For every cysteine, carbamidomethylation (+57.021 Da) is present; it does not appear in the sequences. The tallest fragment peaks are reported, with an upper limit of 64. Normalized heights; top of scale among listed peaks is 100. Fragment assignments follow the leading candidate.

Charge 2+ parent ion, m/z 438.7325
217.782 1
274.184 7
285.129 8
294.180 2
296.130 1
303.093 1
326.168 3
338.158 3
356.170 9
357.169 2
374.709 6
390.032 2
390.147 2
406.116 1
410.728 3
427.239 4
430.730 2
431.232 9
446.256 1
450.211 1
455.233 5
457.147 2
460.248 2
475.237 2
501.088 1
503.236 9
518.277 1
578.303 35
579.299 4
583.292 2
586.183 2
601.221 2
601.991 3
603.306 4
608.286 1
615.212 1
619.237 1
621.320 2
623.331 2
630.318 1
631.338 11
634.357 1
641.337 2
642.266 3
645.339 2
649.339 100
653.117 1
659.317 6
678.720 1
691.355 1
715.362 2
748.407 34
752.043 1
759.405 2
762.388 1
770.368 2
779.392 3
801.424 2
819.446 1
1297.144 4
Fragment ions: y2 +FK 294.18 | y3 +H 431.23 | y4 +F 578.30 | y5 +A 649.34 | y6 +V 748.41 | y6^2 374.71 | y7 +A 819.45 | b6 583.29 | int(AFH) 356.17 | int(VAFH) 455.23 | int(AFHF) 503.24
Proposed peptide: GAVAFHFK
Estimated confidence: high
PTMs: none
Formula: C43H61N11O9
Calculated monoisotopic mass: 875.4654 Da
Error: -17.0 ppm
Matched intensity: 65%
From protein: PH domain-containing protein (PDIGIT_LOCUS1095, A0A9W4U303)
Residues: 168-175
Precursor neutral mass: 875.450 Da
Peptide ends: one end was not made by the enzyme
Residues whose order the peaks leave open: F7-K8

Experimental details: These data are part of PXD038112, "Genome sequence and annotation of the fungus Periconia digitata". This one is from Periconia digitata. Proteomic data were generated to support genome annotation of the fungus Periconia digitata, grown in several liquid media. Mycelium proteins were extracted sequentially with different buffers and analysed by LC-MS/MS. The sample: strain: Y3 (CNCM I-4278); material: mycelium. Peptides were generated by digestion with trypsin. The peptides were measured on timsTOF Pro.